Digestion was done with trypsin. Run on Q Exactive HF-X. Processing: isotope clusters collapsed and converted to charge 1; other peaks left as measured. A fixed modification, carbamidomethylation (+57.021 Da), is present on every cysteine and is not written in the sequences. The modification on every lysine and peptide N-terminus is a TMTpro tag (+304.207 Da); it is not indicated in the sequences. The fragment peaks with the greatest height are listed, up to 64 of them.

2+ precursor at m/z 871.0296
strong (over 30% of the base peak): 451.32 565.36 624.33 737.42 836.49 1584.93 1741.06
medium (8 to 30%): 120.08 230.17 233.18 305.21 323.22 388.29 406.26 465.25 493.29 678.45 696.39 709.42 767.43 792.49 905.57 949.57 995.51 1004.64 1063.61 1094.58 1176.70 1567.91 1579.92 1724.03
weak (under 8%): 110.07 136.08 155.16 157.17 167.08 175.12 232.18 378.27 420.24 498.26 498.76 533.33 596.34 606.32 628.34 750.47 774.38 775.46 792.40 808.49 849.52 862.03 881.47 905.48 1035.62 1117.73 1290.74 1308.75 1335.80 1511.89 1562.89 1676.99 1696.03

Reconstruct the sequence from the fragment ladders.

Converting the precursor at m/z 871.0296 (2+) to neutral mass gives 1740.045 Da.

From the C-terminus, the y series, with water plus one proton (19.018) as its origin:
y1 451.32: +432.30 = K(+304.21)
y2 565.36: +114.04 = N
y3 678.45: +113.09 = L/I
y4 792.49: +114.04 = N
y5 905.57: +113.08 = L/I
y6 1004.64: +99.07 = V
y7 1117.73: +113.09 = L/I
y9 1335.80: +218.07 = a mass that would fit A + M(+15.99), or M + S
From the final y ion to the full peptide (MH+): 405.25 = T with the terminal +304.21

b ions in order from the N-terminus, measured from a proton (1.007):
b1 406.26: +405.25 = T with the terminal +304.21
b2 493.29: +87.03 = S
b3 624.33: +131.04 = M
b4 737.42: +113.09 = L/I
b5 836.49: +99.07 = V
b6 949.57: +113.08 = L/I
b7 1063.61: +114.04 = N
b8 1176.70: +113.09 = L/I
b9 1290.74: +114.04 = N
MH+ less water exceeds the last b ion by 432.30, corresponding to K(+304.21)

TSMIVLNINK matches; calculated mass 1740.046 Da. The ladders do not distinguish L from I.

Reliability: very strong
Fragment annotation: 451.32 -> y1 | 565.36 -> y2 | 678.45 -> y3 | 792.49 -> y4 | 905.57 -> y5 | 1004.64 -> y6 | 1117.73 -> y7 | 1335.80 -> y9 | 406.26 -> b1 | 493.29 -> b2 | 624.33 -> b3 | 737.42 -> b4 | 836.49 -> b5 | 949.57 -> b6 | 1063.61 -> b7 | 1176.70 -> b8 | 1290.74 -> b9 | 775.46 -> y4-NH3 | 606.32 -> b3-H2O | 378.27 -> a1 | 596.34 -> a3 | 709.42 -> a4 | 808.49 -> a5 | 1035.62 -> a7 | 862.03 -> parent-H2O++ | 1741.06 -> parent | 305.21 -> cleaved tag